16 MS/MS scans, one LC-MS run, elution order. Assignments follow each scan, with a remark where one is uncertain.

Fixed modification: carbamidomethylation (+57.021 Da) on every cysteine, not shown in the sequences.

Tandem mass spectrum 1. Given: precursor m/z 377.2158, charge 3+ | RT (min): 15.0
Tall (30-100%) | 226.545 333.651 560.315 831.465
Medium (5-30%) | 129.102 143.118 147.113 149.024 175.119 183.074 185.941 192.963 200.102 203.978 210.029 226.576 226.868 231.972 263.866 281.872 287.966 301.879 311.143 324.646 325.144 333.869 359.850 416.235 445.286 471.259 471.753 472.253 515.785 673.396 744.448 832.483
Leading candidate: VAQSAIDKAAR
Assignment confidence: 99%
Fragment annotation: 143.118 = a2+, 175.119 = y1+, 416.235 = y8++, 445.286 = y4+, 471.259 = y9-H2O++, 471.753 = y9-NH3++, 472.253 = y9-NH3++ isotope, 515.785 = y10++, 560.315 = y5+, 673.396 = y6+, 831.465 = y8+

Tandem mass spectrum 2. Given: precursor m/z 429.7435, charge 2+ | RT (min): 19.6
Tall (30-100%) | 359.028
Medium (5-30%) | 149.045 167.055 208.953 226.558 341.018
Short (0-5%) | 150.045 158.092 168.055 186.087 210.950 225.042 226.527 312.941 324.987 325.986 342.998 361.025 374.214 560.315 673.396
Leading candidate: NAISVAQR
Assignment confidence: 90%
Fragment annotation: 158.092 = a2+, 186.087 = b2+, 374.214 = y3+, 560.315 = y5+, 673.396 = y6+

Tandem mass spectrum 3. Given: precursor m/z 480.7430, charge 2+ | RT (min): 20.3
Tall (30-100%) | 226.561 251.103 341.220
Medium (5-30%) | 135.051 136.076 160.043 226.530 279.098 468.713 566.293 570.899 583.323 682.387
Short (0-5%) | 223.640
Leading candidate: DYVQNPPK
Assignment confidence: 90%
Fragment annotation: 136.076 = imm. Y, 251.103 = a2+, 279.098 = b2+, 341.220 = y3+, 566.293 = y5-NH3+, 583.323 = y5+, 682.387 = y6+

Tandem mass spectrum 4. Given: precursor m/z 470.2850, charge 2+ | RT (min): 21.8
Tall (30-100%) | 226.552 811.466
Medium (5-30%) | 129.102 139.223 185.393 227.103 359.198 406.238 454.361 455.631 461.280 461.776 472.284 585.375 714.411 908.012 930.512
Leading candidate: KPELLSPR
Assignment confidence: 99%
Fragment annotation: 227.103 = PE internal, 359.198 = y3+, 406.238 = y7++, 461.280 = p-H2O++, 461.776 = p-NH3++, 472.284 = y4+, 585.375 = y5+, 714.411 = y6+, 811.466 = y7+

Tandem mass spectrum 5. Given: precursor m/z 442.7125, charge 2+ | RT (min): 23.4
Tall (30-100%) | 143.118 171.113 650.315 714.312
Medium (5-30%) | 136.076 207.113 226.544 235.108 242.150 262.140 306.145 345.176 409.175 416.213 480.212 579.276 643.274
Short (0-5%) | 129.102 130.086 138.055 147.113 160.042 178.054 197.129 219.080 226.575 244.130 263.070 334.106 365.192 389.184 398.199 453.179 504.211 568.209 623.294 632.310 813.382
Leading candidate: AVAYAM(ox)DK
Assignment confidence: 99%
Fragment annotation: 129.102 = y1-H2O+, 130.086 = y1-NH3+, 136.076 = imm. Y, 143.118 = a2+, 147.113 = y1+, 171.113 = b2+, 207.113 = AY-CO internal, 219.080 = AM(ox) internal, 235.108 = AY internal, 242.150 = b3+, 244.130 = y2-H2O+, 262.140 = y2+, 263.070 = M(ox)D internal, 306.145 = AYA internal, 334.106 = AM(ox)D internal, 345.176 = y3-CH4SO+, 409.175 = y3+, 416.213 = y4-CH4SO+, 453.179 = AYAM(ox) internal, 480.212 = y4+, 579.276 = y5-CH4SO+, 643.274 = y5+, 650.315 = y6-CH4SO+, 714.312 = y6+, 813.382 = y7+

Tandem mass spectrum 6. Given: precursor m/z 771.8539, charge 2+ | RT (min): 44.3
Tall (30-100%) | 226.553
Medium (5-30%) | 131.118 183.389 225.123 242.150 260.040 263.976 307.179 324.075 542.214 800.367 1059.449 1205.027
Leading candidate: LQNGAMQGYNDFGK
Assignment confidence: 60%
Fragment annotation: 225.123 = b2-NH3+, 242.150 = b2+, 800.367 = b8+, 1059.449 = y9+

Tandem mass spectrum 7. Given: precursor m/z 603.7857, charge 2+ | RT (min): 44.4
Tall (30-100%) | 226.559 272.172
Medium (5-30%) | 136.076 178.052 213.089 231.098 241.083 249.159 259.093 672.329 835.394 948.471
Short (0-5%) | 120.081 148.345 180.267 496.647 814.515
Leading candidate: EELYGVEDPR
Assignment confidence: 90%
Fragment annotation: 136.076 = imm. Y, 213.089 = DP internal, 231.098 = a2+, 241.083 = b2-H2O+, 259.093 = b2+, 272.172 = y2+, 672.329 = y6+, 835.394 = y7+, 948.471 = y8+

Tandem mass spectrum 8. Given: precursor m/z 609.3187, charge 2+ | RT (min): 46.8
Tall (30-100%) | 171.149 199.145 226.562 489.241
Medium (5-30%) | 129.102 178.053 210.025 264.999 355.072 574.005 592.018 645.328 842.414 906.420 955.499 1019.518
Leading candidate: VVINM(ox)GVGEGAR
Assignment confidence: 90%
Fragment annotation: 171.149 = a2+, 199.145 = b2+, 489.241 = y5+, 645.328 = y7+, 842.414 = y9-CH4SO+, 906.420 = y9+, 955.499 = y10-CH4SO+

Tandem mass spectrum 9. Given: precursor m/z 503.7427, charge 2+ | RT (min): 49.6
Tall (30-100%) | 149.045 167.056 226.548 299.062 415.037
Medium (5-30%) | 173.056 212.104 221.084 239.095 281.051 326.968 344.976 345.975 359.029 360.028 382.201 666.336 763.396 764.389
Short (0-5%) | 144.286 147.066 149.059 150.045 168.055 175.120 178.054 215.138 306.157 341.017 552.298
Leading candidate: DGAPNFVMR
Assignment confidence: 90%
Fragment annotation: 173.056 = b2+, 175.120 = y1+, 306.157 = y2+, 382.201 = y6++, 552.298 = y4+, 666.336 = y5+, 763.396 = y6+

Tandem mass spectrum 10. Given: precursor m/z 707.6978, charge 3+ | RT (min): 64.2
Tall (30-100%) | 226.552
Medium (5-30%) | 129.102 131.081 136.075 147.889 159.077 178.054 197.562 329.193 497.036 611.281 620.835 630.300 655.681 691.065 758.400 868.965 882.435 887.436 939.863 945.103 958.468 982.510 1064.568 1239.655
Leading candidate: SAIDGKFYPALAEKWDGPR
Assignment confidence: 90%
Fragment annotation: 131.081 = a2+, 136.075 = imm. Y, 159.077 = b2+, 329.193 = y3+, 630.300 = y5+, 758.400 = y6+, 882.435 = b8+, 887.436 = y7+, 958.468 = y8+, 1239.655 = y11+

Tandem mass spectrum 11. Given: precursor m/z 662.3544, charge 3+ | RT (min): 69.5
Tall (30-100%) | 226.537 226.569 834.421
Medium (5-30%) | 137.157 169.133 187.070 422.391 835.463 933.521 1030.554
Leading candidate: NKWQLVGEPVEVQFSPK
Assignment confidence: 60%
Fragment annotation: 834.421 = y7+, 933.521 = y8+, 1030.554 = y9+

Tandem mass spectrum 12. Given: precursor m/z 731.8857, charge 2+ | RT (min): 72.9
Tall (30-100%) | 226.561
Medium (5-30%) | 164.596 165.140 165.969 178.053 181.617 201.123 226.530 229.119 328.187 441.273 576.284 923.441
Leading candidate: DIVLVSIM(ox)PCTAK
Assignment confidence: 90%
Fragment annotation: 201.123 = a2+, 229.119 = b2+, 328.187 = b3+, 441.273 = b4+, 576.284 = y5+, 923.441 = y8+

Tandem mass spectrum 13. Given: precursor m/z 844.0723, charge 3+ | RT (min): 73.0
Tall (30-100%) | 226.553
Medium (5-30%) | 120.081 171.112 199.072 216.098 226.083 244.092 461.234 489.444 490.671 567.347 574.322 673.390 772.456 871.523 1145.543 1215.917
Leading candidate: NEPTWSPHYDNGNFVVVINAEK
Assignment confidence: 90%
Fragment annotation: 120.081 = imm. F, 216.098 = a2+, 226.083 = b2-H2O+, 244.092 = b2+, 461.234 = y4+, 574.322 = y5+, 673.390 = y6+, 772.456 = y7+, 871.523 = y8+

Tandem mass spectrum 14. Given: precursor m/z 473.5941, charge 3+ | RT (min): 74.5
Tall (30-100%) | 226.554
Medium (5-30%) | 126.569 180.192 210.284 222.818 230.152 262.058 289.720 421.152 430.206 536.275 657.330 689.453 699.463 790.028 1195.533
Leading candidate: RTDGLNLIELM(ox)K
Assignment confidence: 90%
Fragment annotation: 230.152 = y2-CH4SO+, 430.206 = b4+, 536.275 = y4+, 657.330 = b6+

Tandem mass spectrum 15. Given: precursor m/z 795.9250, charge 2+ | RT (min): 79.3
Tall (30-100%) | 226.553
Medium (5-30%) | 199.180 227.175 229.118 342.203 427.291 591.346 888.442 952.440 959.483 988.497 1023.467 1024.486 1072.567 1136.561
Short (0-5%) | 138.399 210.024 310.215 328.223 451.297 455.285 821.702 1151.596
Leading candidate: IDLIIAGM(ox)TITEER
Assignment confidence: 90%
Fragment annotation: 229.118 = b2+, 342.203 = b3+, 427.291 = a4+, 455.285 = b4+, 888.442 = y8-CH4SO+, 952.440 = y8+, 959.483 = y9-CH4SO+, 1023.467 = y9+, 1072.567 = y10-CH4SO+, 1136.561 = y10+

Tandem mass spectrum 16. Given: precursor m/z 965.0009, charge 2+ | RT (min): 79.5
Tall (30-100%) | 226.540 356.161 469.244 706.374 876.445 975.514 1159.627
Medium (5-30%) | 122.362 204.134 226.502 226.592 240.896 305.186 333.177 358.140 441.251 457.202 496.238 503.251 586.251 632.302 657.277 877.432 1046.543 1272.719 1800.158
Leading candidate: ENNVEAILAVGGGSVVDSAK
Assignment confidence: 90%
Fragment annotation: 305.186 = y3+, 358.140 = b3+, 457.202 = b4+, 586.251 = b5+, 657.277 = b6+, 876.445 = y10+, 975.514 = y11+, 1046.543 = y12+, 1159.627 = y13+, 1272.719 = y14+

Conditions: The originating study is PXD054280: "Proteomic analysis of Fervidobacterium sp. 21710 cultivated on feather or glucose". Recorded for this sample: organism: Fervidobacterium sp; strain: DSM 21710; genome: CP126500. Proteins were subjected to digestion with trypsin. Acquired on Orbitrap Exploris 480.